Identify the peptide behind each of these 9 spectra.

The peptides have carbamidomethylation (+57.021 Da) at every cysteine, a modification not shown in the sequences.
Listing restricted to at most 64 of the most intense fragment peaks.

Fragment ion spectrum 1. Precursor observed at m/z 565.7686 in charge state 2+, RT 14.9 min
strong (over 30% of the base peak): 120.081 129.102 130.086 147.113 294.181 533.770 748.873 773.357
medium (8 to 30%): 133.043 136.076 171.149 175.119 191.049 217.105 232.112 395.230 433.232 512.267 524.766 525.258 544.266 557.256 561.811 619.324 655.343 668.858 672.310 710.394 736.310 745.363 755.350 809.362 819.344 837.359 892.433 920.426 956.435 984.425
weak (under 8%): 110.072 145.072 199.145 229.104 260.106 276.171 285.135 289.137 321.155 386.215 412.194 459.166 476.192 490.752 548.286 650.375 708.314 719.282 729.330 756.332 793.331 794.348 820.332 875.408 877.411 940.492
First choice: (carb)-M(ox)ERPYTFK
Confidence: 0.90
Matched intensity: 63%
Precursor neutral mass: 1129.523 Da
Order not shown by the fragments: E2-R3, P4-Y5
Fragment assignments: [(120.081, "immonium F"), (129.102, "y1-H2O"), (130.086, "y1-NH3"), (136.076, "immonium Y"), (147.113, "y1"), (191.049, "b1"), (276.171, "y2-H2O"), (294.181, "y2"), (395.230, "y3"), (412.194, "b3-CH4SO"), (459.166, "b3-NH3"), (476.192, "b3"), (533.770, "parent-CH4SO 2+"), (557.256, "parent-NH3 2+"), (655.343, "y5"), (672.310, "b5-CH4SO"), (708.314, "a5"), (719.282, "b5-NH3"), (736.310, "b5"), (773.357, "b6-CH4SO"), (809.362, "a6"), (819.344, "b6-H2O"), (820.332, "b6-NH3"), (837.359, "b6"), (920.426, "b7-CH4SO"), (940.492, "y7"), (956.435, "a7"), (984.425, "b7")]

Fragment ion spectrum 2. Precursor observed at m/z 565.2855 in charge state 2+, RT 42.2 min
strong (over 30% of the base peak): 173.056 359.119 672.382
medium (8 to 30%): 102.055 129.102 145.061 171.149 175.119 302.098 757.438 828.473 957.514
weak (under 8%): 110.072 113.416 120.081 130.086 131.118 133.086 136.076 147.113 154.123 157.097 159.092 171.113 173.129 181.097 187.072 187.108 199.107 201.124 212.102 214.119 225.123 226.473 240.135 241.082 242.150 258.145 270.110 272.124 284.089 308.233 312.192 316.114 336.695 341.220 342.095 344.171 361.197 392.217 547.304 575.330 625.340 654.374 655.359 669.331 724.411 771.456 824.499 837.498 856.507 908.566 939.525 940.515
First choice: (carb)-EEGVPTLWR
Confidence: 0.90
Matched intensity: 69%
Organism: Mus musculus
Precursor neutral mass: 1128.556 Da
Order not shown by the fragments: T6-L7
Fragment assignments: [(102.055, "immonium E"), (129.102, "GV-CO internal"), (145.061, "a1"), (157.097, "GV internal"), (159.092, "immonium W"), (171.113, "PT-CO internal"), (173.056, "b1"), (175.119, "y1"), (181.097, "PT-H2O internal"), (187.072, "EG internal"), (199.107, "PT internal"), (284.089, "b2-H2O"), (302.098, "b2"), (312.192, "PTL internal"), (336.695, "y5 2+"), (344.171, "y2-NH3"), (359.119, "b3"), (361.197, "y2"), (575.330, "y4"), (654.374, "y5-H2O"), (655.359, "y5-NH3"), (672.382, "y5"), (771.456, "y6"), (828.473, "y7"), (957.514, "y8")]

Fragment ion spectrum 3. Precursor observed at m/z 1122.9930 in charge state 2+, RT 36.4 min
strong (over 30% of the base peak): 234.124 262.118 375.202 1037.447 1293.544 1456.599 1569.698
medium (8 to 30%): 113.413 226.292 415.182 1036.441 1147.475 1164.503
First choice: NFLGDELYEQSDEEQDSVK
Confidence: 0.90
Matched intensity: 86%
Organism: Mus musculus
Precursor neutral mass: 2243.971 Da
Order not shown by the fragments: N1-F2, G4-E6, S11-K19
Fragment assignments: [(234.124, "a2"), (262.118, "b2"), (375.202, "b3"), (415.182, "LGDE internal"), (1036.441, "y9"), (1147.475, "y10-NH3"), (1164.503, "y10"), (1293.544, "y11"), (1456.599, "y12"), (1569.698, "y13")]

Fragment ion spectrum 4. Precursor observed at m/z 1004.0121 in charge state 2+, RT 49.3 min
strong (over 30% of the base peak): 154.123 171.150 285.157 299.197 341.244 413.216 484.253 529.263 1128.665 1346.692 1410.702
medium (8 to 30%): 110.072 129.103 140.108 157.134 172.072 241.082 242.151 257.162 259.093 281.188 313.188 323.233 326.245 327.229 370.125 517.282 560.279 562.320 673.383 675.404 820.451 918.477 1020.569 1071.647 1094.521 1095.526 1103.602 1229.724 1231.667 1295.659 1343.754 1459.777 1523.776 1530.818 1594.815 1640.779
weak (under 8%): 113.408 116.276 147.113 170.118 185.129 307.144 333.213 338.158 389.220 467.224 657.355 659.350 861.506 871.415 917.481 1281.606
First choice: (carb)-GALQAIDQM(ox)SLFRPLCK
Confidence: 0.85
Matched intensity: 42%
Organism: Mus musculus
Precursor neutral mass: 2006.010 Da
Order not shown by the fragments: G1-A2, Q8-M9, S10-L11, P14-L15
Fragment assignments: [(129.103, "y1-H2O"), (147.113, "y1"), (172.072, "b2"), (257.162, "a3"), (285.157, "b3"), (307.144, "y2"), (313.188, "ALQ internal"), (413.216, "b4"), (467.224, "b5-NH3"), (484.253, "b5"), (517.282, "y4"), (673.383, "y5"), (820.451, "y6"), (918.477, "y15 2+"), (1020.569, "y8"), (1103.602, "y9-CH4SO"), (1231.667, "y10-CH4SO"), (1295.659, "y10"), (1346.692, "y11-CH4SO"), (1410.702, "y11"), (1459.777, "y12-CH4SO"), (1523.776, "y12"), (1530.818, "y13-CH4SO"), (1594.815, "y13")]

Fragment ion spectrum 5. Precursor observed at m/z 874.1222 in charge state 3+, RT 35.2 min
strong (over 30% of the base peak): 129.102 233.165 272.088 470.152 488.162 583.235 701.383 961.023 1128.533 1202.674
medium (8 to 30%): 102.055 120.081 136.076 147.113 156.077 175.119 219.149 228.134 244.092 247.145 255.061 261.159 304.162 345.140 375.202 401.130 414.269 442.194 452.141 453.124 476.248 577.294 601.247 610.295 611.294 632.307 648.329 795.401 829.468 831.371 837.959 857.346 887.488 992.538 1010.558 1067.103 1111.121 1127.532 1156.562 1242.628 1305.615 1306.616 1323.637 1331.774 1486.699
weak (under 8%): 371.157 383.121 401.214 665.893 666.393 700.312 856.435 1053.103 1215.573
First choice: (fo)-NEESLVFVQTDKPIYKPEQTVK
Confidence: 0.85
Matched intensity: 64%
Organism: Bos taurus
Precursor neutral mass: 2619.345 Da
Order not shown by the fragments: N1-E2, Q9-D11, P13-I14, P17-V21
Fragment assignments: [(102.055, "immonium E"), (120.081, "immonium F"), (129.102, "y1-H2O"), (136.076, "immonium Y"), (147.113, "y1"), (219.149, "VF-CO internal"), (228.134, "VQ internal"), (244.092, "a2"), (247.145, "VF internal"), (255.061, "b2-NH3"), (272.088, "b2"), (345.140, "QTD internal"), (375.202, "FVQ internal"), (383.121, "b3-H2O"), (401.130, "b3"), (470.152, "b4-H2O"), (476.248, "FVQT internal"), (488.162, "b4"), (583.235, "b5-H2O"), (601.247, "b5"), (665.893, "y11 2+"), (666.393, "y11 2+ M+1"), (700.312, "b6"), (701.383, "y6"), (829.468, "y7"), (837.959, "y14 2+"), (887.488, "y15 2+"), (961.023, "y16 2+"), (992.538, "y8"), (1010.558, "y17 2+"), (1067.103, "y18 2+"), (1202.674, "y10")]

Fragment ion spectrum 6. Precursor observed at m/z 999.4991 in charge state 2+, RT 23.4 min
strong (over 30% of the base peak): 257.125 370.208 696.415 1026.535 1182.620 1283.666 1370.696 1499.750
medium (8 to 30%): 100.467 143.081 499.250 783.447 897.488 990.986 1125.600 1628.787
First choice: (carb)-VNLEESTGVENSPAGARPK
Confidence: 0.85
Matched intensity: 98%
Organism: Mus musculus
Precursor neutral mass: 1996.984 Da
Order not shown by the fragments: P13-K19
Fragment assignments: [(143.081, "b1"), (257.125, "b2"), (370.208, "b3"), (499.250, "b4"), (696.415, "y7"), (783.447, "y8"), (897.488, "y9"), (990.986, "parent-NH3 2+"), (1026.535, "y10"), (1125.600, "y11"), (1182.620, "y12"), (1283.666, "y13"), (1370.696, "y14"), (1499.750, "y15"), (1628.787, "y16")]

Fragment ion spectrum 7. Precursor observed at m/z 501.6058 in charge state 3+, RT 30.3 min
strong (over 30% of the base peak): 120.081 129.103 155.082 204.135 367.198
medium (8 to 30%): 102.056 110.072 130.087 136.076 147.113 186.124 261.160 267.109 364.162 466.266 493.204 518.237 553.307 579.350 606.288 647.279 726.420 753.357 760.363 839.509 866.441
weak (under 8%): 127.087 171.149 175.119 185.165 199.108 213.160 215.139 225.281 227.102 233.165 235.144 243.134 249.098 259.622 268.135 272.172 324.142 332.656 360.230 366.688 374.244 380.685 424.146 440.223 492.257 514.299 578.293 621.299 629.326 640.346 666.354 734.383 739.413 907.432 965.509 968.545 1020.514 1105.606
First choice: (carb)-KPEHELFLVYGK
Confidence: 0.85
Matched intensity: 83%
Organism: Mus musculus
Precursor neutral mass: 1501.796 Da
Order not shown by the fragments: P2-E3
Fragment assignments: [(102.056, "immonium E"), (110.072, "immonium H"), (120.081, "immonium F"), (129.103, "y1-H2O"), (130.087, "y1-NH3"), (136.076, "immonium Y"), (147.113, "y1"), (185.165, "LV-CO internal"), (186.124, "y2-H2O"), (199.108, "PE-CO internal"), (204.135, "y2"), (213.160, "LV internal"), (215.139, "EL-CO internal"), (227.102, "PE internal"), (233.165, "LF-CO internal"), (243.134, "EL internal"), (249.098, "EH-H2O internal"), (259.622, "b4-NH3 2+"), (261.160, "LF internal"), (267.109, "EH internal"), (268.135, "b4 2+"), (324.142, "b5-NH3 2+"), (332.656, "b5 2+"), (360.230, "FLV internal"), (364.162, "PEH internal"), (367.198, "y3"), (374.244, "LFL internal"), (380.685, "b6-NH3 2+"), (466.266, "y4"), (493.204, "PEHE internal"), (518.237, "b4-NH3"), (553.307, "y9 2+"), (579.350, "y5"), (606.288, "PEHEL internal"), (647.279, "b5-NH3"), (666.354, "y11 2+"), (726.420, "y6"), (753.357, "PEHELF internal"), (760.363, "b6-NH3"), (839.509, "y7"), (907.432, "b7-NH3"), (968.545, "y8"), (1020.514, "b8-NH3"), (1105.606, "y9")]

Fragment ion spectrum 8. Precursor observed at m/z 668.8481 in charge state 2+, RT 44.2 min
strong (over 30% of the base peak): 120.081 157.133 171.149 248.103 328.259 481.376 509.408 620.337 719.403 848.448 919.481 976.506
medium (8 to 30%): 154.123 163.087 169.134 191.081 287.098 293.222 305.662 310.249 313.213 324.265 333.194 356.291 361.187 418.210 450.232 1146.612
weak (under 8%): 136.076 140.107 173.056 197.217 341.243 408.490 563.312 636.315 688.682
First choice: (carb)-FGLGAEVGISTSR
Confidence: 0.90
Matched intensity: 54%
Organism: Mus musculus
Precursor neutral mass: 1335.682 Da
Order not shown by the fragments: S10-R13
Fragment assignments: [(120.081, "immonium F"), (163.087, "a1"), (191.081, "b1"), (248.103, "b2"), (333.194, "a3"), (361.187, "b3"), (418.210, "b4"), (450.232, "y4"), (563.312, "y5"), (620.337, "y6"), (719.403, "y7"), (848.448, "y8"), (919.481, "y9"), (976.506, "y10"), (1146.612, "y12")]

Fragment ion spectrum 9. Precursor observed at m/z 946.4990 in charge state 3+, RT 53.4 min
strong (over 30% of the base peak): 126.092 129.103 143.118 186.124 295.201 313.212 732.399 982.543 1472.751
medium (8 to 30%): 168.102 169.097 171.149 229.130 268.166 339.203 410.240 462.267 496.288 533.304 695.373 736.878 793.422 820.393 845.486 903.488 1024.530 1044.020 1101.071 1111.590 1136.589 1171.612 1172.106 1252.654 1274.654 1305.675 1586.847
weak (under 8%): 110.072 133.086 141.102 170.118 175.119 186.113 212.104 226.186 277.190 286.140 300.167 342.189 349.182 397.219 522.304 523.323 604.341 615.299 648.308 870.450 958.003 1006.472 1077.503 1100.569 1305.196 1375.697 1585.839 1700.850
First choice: (carb)-GKPAVAALGDLTDLPTYEHIQAALSSR
Confidence: 0.85
Matched intensity: 50%
Organism: Mus musculus
Precursor neutral mass: 2836.475 Da
Order not shown by the fragments: G1-K2, P3-A4, G9-D10, L11-T12
Fragment assignments: [(110.072, "immonium H"), (175.119, "y1"), (212.104, "b2-NH3"), (229.130, "b2"), (268.166, "PAV internal"), (286.140, "LGD internal"), (339.203, "PAVA internal"), (349.182, "y3"), (397.219, "b4"), (410.240, "PAVAA internal"), (462.267, "y4"), (496.288, "b5"), (523.323, "PAVAAL internal"), (533.304, "y5"), (604.341, "y6"), (732.399, "y7"), (736.878, "y13 2+"), (793.422, "y14 2+"), (845.486, "y8"), (958.003, "y17 2+"), (982.543, "y9"), (1044.020, "y19 2+"), (1100.569, "y20 2+"), (1101.071, "y20 2+ M+1"), (1111.590, "y10"), (1171.612, "y22 2+"), (1172.106, "y22 2+ M+1"), (1252.654, "b13"), (1274.654, "y11"), (1375.697, "y12"), (1472.751, "y13"), (1585.839, "y14"), (1586.847, "y14 M+1"), (1700.850, "y15")]

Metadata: Source species: Mus musculus. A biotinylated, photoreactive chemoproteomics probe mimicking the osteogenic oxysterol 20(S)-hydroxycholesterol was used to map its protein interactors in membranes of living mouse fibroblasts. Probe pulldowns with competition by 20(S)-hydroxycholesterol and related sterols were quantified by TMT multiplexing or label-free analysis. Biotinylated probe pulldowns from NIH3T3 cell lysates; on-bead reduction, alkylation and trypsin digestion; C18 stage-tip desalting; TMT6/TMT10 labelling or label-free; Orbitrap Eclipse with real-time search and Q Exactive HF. Sample conditions: strain: NIH3T3; material: cell lysate; extract: biotinylated 20(S)-hydroxycholesterol probe pulldown. Proteins were digested with trypsin. The method of fragmentation was HCD.